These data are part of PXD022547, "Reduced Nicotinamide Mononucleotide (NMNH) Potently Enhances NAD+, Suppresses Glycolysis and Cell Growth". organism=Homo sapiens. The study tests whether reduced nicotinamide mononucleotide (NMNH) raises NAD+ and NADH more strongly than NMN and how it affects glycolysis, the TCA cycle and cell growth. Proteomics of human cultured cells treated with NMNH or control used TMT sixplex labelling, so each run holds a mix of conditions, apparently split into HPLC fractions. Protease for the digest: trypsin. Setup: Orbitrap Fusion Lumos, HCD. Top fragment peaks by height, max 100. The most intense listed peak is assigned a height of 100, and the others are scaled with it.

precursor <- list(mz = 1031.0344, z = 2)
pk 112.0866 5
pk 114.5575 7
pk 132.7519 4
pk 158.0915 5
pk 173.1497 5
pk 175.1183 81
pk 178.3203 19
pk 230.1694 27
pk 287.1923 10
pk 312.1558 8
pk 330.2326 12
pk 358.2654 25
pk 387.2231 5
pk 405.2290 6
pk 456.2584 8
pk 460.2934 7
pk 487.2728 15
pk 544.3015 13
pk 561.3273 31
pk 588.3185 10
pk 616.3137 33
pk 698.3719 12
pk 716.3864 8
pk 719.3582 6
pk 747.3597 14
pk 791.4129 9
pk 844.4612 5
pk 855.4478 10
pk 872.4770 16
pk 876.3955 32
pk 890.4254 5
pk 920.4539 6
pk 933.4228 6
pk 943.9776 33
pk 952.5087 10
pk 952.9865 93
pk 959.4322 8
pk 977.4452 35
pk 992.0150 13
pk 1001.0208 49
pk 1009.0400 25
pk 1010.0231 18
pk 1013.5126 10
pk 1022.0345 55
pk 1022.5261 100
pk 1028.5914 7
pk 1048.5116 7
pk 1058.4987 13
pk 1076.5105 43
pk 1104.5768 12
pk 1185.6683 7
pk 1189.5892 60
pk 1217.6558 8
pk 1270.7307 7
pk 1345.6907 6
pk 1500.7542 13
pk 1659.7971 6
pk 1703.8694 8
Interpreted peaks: 175.12 is y1+ +R, 561.33 is y4+ +VMR, 872.48 is y7+ +PVD, 1185.67 is y10+ +TVI, 1703.87 is y14+, 287.19 is b1+ +(tmt)-G, 487.27 is b3+ +AE, 616.31 is b4+ +E, 747.36 is b5+ +M, 876.40 is b6+ +E, 977.45 is b7+ +T, 1076.51 is b8+ +V, 1189.59 is b9+ +I, 1500.75 is b12+ +PVD, 943.98 is b15++ +VMR, 158.09 is y1-NH3+, 544.30 is y4-NH3+, 855.45 is y7-NH3+, 959.43 is b7-H2O+, 1058.50 is b8-H2O+, 330.23 is a2+, 588.32 is a4+, 719.36 is a5+, 1048.51 is a8+, 1022.03 is precursor-H2O++, 1022.53 is precursor-NH3++, 312.16 is int(PVD), 112.09 is imm R-NH3, 230.17 is intact tag
Call: (tmt)-GAEEMETVIPVDVMRR - 99%
Formula: C84[13C]4H150N23[15N]O28S2; Theoretical neutral mass: 2060.0597 Da; Explained intensity: 64%; Bonds covered: 11 of 15; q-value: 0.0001; Neutral mass: 2060.054 Da; Order not shown by the fragments: P10-D12, V13-R15